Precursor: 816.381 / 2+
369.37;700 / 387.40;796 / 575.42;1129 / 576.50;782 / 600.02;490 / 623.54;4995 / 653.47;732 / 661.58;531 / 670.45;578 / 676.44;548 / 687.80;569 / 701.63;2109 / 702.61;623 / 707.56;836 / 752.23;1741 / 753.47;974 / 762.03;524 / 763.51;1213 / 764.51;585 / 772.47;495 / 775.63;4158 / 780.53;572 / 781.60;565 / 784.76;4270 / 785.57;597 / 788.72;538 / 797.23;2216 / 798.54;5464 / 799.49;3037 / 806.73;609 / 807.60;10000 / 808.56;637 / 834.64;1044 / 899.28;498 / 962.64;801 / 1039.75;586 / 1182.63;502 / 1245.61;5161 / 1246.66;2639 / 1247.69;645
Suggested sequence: EKEPGEQASTPM(ox)SPK
ID confidence: very high, 99%
PTMs: oxidation on M12; Elemental formula: C67H110N18O27S; Calculated mass: 1630.7509 Da; Intensity explained: 65%; Bond coverage: 7 of 14; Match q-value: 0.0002; Protein: Huntingtin (Htt, P42859); Measured neutral mass: 1630.747 Da; Order not shown by the fragments: K2-E3, P4-E6, P11-K15
Peak identities: 575.42 -> y5 | 676.44 -> y6 | 763.51 -> y7 | 834.64 -> y8 | 962.64 -> y9 | 1245.61 -> y12 | 623.54 -> y12 2+ | 752.23 -> y14 2+ | 387.40 -> b3 | 670.45 -> b6 | 798.54 -> b7 | 369.37 -> b3-H2O | 653.47 -> b6-NH3 | 780.53 -> b7-H2O | 1039.75 -> b10-H2O | 807.60 -> precursor-H2O 2+ | 764.51 -> y7 13C | 799.49 -> b7 13C | 1246.66 -> y12 13C

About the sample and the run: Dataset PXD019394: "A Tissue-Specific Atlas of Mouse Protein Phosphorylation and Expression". Sample origin: Mus musculus. Sample details: run type: fraction series; material: brain; extract: whole proteome, in-gel tryptic digest; fraction: 2. The peptides result from digestion with trypsin. Data were collected with CID fragmentation on LTQ Orbitrap. Expect fragment mass errors of up to 0.5 m/z.